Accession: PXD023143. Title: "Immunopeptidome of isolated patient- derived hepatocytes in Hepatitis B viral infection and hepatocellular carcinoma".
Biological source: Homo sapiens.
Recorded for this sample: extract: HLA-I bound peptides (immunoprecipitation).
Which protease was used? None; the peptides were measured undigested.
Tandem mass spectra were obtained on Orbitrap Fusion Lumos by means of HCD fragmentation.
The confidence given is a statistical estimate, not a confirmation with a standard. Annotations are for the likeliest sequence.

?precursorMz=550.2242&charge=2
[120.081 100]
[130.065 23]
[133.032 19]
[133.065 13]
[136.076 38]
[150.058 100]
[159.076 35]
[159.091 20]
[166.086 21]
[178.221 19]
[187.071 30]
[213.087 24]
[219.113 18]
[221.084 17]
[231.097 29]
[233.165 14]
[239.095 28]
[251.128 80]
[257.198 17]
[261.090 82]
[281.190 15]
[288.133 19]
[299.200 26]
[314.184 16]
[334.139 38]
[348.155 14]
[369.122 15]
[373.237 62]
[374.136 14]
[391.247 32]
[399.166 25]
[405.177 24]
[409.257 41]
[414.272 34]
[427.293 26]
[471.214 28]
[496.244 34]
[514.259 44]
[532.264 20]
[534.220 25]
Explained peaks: y1 150.058; b2 187.071; b3 334.139; b4 405.177; b5 534.220; y2-18 261.090; a2 159.076; internal-FAE 348.155; imm. F 120.081; imm. W 159.091
Putative peptide: DAFAEWTEM
Estimated probability: 99%
Modifications: none
Error: +0.9 ppm
Share of listed intensity explained: 37%
Bond coverage: 5 of 8
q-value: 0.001
Stretches of unproven order: D1-A2, W6-E8